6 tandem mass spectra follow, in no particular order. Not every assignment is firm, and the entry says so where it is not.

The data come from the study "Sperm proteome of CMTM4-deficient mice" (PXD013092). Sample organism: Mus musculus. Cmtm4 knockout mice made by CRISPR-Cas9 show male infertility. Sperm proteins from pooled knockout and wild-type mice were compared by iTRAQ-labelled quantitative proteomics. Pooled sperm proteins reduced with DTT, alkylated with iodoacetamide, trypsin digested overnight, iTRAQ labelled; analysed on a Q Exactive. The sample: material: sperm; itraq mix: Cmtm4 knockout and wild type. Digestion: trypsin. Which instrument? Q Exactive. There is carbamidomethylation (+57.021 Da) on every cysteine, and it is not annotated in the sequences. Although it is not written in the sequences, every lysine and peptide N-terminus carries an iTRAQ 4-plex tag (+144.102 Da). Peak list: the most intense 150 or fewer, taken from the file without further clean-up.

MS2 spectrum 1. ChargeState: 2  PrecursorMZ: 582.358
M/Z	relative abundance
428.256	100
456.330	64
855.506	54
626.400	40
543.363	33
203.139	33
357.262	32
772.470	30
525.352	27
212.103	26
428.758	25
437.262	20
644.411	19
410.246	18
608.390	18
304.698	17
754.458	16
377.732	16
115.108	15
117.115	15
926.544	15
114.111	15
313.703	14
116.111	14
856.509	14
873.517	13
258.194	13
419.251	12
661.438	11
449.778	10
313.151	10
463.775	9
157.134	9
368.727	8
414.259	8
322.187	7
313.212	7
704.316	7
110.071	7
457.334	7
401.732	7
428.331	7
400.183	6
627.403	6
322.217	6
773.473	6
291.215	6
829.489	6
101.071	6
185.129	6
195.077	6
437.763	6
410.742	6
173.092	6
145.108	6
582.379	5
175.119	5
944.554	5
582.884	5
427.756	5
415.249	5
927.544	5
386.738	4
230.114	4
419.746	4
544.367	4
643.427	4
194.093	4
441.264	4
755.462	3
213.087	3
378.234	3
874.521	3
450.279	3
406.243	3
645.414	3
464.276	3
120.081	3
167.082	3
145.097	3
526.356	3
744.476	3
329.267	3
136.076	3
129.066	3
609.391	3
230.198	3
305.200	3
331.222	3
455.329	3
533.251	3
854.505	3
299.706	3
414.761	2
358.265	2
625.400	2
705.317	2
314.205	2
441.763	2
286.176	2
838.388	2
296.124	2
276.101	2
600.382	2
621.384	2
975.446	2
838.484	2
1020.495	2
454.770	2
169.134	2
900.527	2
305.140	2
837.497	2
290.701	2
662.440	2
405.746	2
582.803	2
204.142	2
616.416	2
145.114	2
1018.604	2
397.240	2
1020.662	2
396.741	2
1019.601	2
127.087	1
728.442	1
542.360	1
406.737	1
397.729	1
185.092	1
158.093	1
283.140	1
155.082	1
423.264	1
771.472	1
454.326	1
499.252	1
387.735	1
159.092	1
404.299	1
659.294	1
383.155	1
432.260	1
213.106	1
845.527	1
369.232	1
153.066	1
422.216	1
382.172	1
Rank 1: not identified

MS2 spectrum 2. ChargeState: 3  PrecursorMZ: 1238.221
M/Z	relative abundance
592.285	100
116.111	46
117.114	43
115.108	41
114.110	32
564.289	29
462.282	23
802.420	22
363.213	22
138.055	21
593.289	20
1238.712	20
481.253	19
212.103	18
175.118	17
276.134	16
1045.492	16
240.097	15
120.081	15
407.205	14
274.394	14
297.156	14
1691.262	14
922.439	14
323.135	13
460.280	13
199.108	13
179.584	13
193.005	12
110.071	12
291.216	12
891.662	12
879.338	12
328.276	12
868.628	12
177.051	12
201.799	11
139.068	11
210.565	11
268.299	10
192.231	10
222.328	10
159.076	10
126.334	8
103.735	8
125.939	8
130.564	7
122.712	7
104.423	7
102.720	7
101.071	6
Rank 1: none found

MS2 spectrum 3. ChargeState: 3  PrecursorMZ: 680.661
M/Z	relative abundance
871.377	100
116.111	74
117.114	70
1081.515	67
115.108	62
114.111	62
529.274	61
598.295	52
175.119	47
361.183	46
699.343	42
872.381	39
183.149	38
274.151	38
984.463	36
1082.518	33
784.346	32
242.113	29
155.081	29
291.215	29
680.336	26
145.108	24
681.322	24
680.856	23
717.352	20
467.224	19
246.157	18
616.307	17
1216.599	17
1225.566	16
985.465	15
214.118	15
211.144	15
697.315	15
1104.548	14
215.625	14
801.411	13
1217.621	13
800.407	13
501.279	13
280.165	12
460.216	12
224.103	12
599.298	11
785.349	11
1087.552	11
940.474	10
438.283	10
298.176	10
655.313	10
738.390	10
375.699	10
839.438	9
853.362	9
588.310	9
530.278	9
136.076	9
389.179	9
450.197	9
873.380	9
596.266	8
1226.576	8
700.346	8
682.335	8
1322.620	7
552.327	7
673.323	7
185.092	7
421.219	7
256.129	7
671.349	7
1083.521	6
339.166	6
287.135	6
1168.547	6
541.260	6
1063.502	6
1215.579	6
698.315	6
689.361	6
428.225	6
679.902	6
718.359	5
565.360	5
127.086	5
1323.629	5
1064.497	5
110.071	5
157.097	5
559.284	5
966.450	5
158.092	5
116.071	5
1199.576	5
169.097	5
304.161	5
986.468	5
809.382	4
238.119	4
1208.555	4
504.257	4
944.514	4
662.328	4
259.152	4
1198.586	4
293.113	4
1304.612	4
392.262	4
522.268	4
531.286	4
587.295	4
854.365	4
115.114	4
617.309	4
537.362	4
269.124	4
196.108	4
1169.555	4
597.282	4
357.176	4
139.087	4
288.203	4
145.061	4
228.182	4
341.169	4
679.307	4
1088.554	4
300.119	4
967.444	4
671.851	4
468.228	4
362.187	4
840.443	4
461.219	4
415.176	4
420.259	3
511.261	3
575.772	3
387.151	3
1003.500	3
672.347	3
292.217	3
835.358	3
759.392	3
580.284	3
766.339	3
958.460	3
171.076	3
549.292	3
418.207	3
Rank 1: no confident match

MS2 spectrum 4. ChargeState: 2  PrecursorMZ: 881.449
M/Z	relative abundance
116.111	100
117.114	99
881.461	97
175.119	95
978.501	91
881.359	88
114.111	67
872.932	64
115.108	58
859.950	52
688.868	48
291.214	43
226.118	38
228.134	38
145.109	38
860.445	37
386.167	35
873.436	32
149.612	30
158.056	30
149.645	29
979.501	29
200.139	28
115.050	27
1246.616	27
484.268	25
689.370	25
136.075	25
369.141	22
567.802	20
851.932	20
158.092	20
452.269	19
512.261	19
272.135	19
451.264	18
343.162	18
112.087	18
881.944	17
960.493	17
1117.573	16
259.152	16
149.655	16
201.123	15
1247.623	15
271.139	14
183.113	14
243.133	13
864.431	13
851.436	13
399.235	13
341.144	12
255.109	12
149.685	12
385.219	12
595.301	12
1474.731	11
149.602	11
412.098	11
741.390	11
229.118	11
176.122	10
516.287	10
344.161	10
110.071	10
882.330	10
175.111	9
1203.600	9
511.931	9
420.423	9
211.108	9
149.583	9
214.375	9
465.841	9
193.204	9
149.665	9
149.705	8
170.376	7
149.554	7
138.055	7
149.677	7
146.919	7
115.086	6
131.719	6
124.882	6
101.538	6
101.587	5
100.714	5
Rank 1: not identified

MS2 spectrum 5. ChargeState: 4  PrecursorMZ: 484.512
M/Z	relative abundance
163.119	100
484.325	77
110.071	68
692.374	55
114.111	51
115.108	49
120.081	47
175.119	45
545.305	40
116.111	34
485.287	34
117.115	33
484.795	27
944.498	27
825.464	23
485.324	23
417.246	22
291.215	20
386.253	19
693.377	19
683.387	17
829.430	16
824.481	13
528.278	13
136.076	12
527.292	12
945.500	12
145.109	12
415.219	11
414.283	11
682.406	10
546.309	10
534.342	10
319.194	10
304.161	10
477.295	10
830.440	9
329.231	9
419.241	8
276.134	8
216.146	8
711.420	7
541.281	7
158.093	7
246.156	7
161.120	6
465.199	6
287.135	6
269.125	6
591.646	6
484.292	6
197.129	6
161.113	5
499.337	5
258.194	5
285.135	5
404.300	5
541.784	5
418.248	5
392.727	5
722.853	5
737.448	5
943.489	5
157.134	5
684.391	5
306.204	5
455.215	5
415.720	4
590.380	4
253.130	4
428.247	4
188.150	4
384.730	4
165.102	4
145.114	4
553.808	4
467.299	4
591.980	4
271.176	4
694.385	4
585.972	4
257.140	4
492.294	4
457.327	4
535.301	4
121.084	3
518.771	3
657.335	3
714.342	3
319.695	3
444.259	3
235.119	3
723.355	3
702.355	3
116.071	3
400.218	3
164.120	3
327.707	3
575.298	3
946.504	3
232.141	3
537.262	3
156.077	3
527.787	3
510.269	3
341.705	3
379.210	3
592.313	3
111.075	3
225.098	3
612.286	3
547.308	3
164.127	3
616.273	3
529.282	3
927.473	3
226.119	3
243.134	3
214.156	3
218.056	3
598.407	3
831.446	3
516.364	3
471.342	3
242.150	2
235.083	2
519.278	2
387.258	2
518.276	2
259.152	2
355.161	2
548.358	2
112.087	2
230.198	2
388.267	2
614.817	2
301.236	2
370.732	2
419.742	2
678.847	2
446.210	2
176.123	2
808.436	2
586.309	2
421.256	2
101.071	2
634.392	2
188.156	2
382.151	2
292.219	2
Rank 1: not identified

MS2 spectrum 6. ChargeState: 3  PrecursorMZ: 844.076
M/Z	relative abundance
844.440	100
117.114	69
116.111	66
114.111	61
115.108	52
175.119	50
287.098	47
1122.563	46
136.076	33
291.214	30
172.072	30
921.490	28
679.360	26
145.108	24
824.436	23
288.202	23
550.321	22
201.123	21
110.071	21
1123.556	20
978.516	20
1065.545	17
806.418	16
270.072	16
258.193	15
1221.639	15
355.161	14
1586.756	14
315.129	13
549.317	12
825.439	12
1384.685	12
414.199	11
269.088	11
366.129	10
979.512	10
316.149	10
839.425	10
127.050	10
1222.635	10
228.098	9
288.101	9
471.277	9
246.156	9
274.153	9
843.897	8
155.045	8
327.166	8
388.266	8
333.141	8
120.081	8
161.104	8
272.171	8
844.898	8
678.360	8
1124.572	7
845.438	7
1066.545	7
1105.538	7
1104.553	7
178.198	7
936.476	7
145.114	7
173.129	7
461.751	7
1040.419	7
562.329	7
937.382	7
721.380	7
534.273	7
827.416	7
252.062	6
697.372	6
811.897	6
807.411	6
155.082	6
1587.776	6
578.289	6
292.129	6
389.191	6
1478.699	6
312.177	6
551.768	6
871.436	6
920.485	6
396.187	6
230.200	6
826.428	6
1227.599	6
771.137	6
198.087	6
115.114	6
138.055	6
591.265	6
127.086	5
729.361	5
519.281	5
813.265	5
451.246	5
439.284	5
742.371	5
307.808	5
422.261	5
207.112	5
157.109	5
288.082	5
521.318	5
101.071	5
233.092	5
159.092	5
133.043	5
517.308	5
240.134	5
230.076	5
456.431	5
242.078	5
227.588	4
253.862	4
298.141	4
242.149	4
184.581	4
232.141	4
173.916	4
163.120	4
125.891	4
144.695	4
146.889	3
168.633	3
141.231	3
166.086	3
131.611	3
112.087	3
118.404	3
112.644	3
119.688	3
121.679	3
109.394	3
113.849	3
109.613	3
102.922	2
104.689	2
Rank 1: unidentified